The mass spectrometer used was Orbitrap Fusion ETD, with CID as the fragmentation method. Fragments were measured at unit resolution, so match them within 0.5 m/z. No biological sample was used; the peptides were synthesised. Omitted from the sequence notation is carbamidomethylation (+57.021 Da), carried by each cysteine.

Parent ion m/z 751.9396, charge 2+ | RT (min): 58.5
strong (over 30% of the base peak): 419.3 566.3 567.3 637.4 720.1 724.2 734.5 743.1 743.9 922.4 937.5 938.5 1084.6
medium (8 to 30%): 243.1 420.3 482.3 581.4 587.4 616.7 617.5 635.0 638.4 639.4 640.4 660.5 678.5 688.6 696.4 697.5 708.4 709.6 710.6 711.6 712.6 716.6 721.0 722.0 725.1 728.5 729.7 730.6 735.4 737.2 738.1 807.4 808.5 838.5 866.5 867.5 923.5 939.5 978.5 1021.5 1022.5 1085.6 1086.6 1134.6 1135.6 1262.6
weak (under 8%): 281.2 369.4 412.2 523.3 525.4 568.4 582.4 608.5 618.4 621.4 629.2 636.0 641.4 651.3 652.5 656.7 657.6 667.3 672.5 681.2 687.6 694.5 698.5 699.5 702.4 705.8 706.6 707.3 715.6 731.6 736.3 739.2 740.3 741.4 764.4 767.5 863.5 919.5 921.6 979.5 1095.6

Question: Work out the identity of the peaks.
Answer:
* 419.3 = y(3)
* 566.3 = y(4)
* 637.4 = y(5)
* 807.4 = y(7)
* 922.4 = y(8)
* 1021.5 = y(9)
* 1134.6 = y(10)
* 482.3 = b(4)
* 581.4 = b(5)
* 696.4 = b(6)
* 866.5 = b(8)
* 937.5 = b(9)
* 1084.6 = b(10)
* 678.5 = b(6)-H2O
* 919.5 = b(9)-H2O
* 838.5 = a(8)
* 743.1 = precursor-H2O^2+
* 420.3 = y(3) isotope
* 567.3 = y(4) isotope
* 638.4 = y(5) isotope
* 697.5 = b(6) isotope
* 808.5 = y(7) isotope
* 867.5 = b(8) isotope
* 923.5 = y(8) isotope
* 938.5 = b(9) isotope
* 1022.5 = y(9) isotope
* 1085.6 = b(10) isotope
* 1135.6 = y(10) isotope

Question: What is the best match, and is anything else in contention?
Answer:
1. RLVIVDGIAFPFR, probability 0.90